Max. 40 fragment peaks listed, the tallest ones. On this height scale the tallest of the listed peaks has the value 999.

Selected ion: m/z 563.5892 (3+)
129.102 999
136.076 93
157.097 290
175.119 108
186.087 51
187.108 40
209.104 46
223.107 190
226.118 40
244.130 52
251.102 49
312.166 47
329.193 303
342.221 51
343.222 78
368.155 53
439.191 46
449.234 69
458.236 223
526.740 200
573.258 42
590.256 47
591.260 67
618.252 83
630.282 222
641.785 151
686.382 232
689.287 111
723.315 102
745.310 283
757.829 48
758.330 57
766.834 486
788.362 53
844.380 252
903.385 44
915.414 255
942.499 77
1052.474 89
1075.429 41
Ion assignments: [(175.119, "y1"), (329.193, "y3"), (458.236, "y4"), (573.258, "y5"), (630.282, "y6"), (745.310, "y7"), (844.380, "y8"), (915.414, "y9"), (1052.474, "y10"), (526.740, "y10 2+"), (591.260, "y11 2+"), (641.785, "y12 2+"), (723.315, "y13 2+"), (766.834, "y14 2+"), (157.097, "b2"), (244.130, "b3"), (757.829, "b15 2+"), (312.166, "y3-NH3"), (226.118, "b3-H2O"), (129.102, "a2"), (187.108, "int(VS)"), (209.104, "int(HA)"), (223.107, "int(SY-CO)"), (251.102, "int(SY)"), (368.155, "int(TEH)"), (439.191, "int(TEHA)"), (136.076, "Y immonium"), (758.330, "b15 2+ isotope")]
Potential peptides:
1. GVSYTEHAVDGDEPGR [high, 99%]
Error: +1.2 ppm
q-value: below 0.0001
Order not fixed by the main ion series: G1-V2, P14-G15

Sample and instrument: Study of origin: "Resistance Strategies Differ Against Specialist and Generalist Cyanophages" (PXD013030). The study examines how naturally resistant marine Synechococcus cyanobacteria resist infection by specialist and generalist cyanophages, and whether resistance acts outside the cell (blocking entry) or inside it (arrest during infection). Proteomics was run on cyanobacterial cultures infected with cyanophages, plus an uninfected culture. Conditions of this sample: organism: Synechococcus; treatment: cyanophage infection. The peptides result from digestion with trypsin. Instrument: Q Exactive (fragmentation by HCD).